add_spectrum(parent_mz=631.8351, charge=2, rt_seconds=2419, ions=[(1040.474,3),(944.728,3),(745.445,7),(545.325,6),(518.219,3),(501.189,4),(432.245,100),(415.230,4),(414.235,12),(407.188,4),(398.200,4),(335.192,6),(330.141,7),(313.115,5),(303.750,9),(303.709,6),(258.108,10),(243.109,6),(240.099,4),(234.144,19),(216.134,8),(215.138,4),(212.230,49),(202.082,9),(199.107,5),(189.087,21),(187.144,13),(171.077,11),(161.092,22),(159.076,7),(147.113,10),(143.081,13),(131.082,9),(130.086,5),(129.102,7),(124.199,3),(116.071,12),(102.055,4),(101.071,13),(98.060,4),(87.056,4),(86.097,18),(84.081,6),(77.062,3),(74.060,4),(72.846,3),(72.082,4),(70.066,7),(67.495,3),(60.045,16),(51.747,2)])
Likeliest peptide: STSNQISIPTSK - secure, 99%
Mods: none
Error: +3.4 ppm
Taxon: Fructobacillus tropaeoli
Measured neutral mass: 1261.656 Da
Peptide ends: one end was not made by the enzyme
Residues the ladder does not order: S1-T2, S3-Q5, I6-S7
Interpreted peaks: 147.113: y1 | 234.144: y2 | 335.192: y3 | 432.245: y4 | 545.325: y5 | 745.445: y7 | 189.087: b2 | 518.219: b5 | 129.102: y1-18 | 130.086: y1-17 | 216.134: y2-18 | 414.235: y4-18 | 171.077: b2-18 | 258.108: b3-18 | 501.189: b5-17 | 60.045: a1 | 161.092: a2 | 199.107: internal PT | 202.082: internal SN | 243.109: internal NQ | 330.141: internal SNQ | 70.066: P immonium | 74.060: T immonium | 84.081: K-17 immonium | 86.097: L/I immonium | 87.056: N immonium | 101.071: Q immonium

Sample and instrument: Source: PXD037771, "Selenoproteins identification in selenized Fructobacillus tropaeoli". Source species: Fructobacillus tropaeoli. Digestion protease: trypsin. Spectra were recorded on Q Exactive HF using HCD fragmentation.